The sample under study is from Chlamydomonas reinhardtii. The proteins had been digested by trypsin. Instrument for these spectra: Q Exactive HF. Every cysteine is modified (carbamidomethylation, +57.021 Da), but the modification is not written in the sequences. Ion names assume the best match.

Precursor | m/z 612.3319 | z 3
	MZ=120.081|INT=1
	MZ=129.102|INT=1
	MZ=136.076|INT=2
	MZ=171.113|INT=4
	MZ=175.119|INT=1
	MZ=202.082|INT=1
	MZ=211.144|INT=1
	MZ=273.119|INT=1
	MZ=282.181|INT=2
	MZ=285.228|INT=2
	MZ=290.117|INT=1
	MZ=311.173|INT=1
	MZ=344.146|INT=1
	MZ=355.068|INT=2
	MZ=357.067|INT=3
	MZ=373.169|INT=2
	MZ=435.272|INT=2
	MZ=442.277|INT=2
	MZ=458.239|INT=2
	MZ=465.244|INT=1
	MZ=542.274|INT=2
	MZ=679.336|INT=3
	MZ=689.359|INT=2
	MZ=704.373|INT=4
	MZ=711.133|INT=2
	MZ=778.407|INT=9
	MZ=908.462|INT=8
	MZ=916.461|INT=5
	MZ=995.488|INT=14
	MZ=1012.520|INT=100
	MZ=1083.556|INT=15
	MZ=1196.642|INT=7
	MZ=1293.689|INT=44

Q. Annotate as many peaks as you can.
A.
| m/z | ion |
|---|---|
| 175.12 | y1 +R |
| 435.27 | y3 +FL |
| 679.34 | y5 +ED |
| 778.41 | y6 +V |
| 458.24 | y7++ +H |
| 1012.52 | y8 +P |
| 1083.56 | y9 +A |
| 1196.64 | y10 +L |
| 1293.69 | y11 +P |
| 171.11 | b2 +AV |
| 995.49 | y8-NH3 |
| 202.08 | internal-SGG |
| 211.14 | internal-PL |
| 273.12 | internal-SGGA |
| 282.18 | internal-APL |
| 344.15 | internal-VED |
| 120.08 | Imm-F |

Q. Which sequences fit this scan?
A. AVVSGGAPLAPHVEDFLR
Estimated probability: 0.99